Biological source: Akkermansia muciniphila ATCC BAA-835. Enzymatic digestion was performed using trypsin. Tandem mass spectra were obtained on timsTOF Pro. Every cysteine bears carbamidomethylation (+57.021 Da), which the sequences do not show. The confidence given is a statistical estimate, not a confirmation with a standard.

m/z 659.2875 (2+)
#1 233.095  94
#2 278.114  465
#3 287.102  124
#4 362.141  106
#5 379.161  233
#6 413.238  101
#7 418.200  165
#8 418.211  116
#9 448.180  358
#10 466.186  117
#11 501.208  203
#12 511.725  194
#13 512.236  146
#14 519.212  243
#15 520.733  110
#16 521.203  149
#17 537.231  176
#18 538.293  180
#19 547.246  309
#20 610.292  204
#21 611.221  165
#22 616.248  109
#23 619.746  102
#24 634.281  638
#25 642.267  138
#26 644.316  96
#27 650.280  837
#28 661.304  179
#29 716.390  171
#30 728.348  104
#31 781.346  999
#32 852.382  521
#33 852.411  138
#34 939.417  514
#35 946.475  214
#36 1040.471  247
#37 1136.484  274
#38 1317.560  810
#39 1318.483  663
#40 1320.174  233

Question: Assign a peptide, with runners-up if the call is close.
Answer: YNTSAFSEQDR
Confidence in the match: 0.99

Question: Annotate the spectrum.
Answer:
y6+: 781.346
precursor-H2O++: 650.280
y5+: 634.281
y7+: 852.382
y8+: 939.417
b2+: 278.114
b4-H2O+: 448.180
y4+: 547.246
y10-H2O+: 1136.484
y9+: 1040.471
b5-H2O+: 519.212
b3+: 379.161
y9-H2O++: 511.725
b5+: 537.231
y3+: 418.200
b4+: 466.186
y9++: 520.733
b3-NH3+: 362.141

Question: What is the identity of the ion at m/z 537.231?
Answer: m/z 537.231 is assigned as b5+, that is, the first 5 residues (YNTSA), charge 1+.

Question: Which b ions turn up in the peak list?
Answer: b2, b3, b4 and b5.

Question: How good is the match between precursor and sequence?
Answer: Error -2.2 ppm vs. calculated m/z 659.2889.

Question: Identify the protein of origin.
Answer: GreA/GreB family elongation factor (Amuc_0531, B2UNZ9), residues 417 to 427.